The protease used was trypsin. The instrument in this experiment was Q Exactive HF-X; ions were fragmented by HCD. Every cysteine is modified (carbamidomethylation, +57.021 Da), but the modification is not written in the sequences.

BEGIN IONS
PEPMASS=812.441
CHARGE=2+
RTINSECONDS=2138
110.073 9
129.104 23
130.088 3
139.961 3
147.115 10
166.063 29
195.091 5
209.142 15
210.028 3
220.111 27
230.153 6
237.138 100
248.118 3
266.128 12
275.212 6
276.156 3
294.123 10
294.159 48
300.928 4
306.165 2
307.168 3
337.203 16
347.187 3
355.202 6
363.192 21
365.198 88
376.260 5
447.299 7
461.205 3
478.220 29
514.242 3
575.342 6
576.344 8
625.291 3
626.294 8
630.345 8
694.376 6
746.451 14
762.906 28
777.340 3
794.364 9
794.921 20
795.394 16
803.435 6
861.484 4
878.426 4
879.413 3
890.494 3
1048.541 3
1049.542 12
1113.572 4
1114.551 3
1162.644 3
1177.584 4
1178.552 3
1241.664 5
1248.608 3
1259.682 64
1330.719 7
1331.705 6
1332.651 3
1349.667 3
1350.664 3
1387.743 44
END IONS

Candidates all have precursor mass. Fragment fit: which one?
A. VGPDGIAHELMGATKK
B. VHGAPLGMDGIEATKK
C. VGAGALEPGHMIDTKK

B, peptide VHGAPLGMDGIEATKK.

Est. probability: 0.99
Labelled peaks: H immonium = 110.07, y1-H2O = 129.10, y1-NH3 = 130.09, y1 = 147.12, internal-HG = 195.09, a2 = 209.14, internal-TK = 230.15, b2 = 237.14, internal-HGA = 266.13, y2 = 275.21, b3 = 294.16, a4 = 337.20, b4-H2O = 347.19, b4 = 365.20, y3 = 376.26, y4 = 447.30, internal-PLGMD = 514.24, b6 = 575.34, y5 = 576.34, y12^2 = 630.35, y14^2 = 694.38, y7 = 746.45, y15^2 = 762.91, prec-H2O^2 = 803.44, y8 = 861.48, b9 = 878.43, b11 = 1048.54, y10 = 1049.54, b12 = 1177.58, y12-H2O = 1241.66, y12 = 1259.68, y13 = 1330.72, b14 = 1349.67, b14 isotope = 1350.66, y14 = 1387.74